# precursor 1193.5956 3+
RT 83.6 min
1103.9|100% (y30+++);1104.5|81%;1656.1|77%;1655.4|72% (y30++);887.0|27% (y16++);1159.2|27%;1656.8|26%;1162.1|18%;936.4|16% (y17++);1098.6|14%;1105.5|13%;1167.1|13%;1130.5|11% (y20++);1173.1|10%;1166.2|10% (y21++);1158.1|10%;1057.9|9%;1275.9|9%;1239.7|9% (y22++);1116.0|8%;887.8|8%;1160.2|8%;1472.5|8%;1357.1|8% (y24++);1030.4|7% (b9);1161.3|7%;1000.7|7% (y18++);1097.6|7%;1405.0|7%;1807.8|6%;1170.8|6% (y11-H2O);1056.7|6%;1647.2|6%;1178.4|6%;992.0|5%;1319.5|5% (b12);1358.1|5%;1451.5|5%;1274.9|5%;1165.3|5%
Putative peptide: [Carbamidomethyl]-VLPAQATEYAFAFIQVPQDEDARTDAVDSVVR (confidence 35%) or something else (confidence 65%)
Observed mass: 3577.765 Da

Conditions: Enzyme: trypsin. Fragmentation method: CID. Fragment tolerance: 0.5 m/z.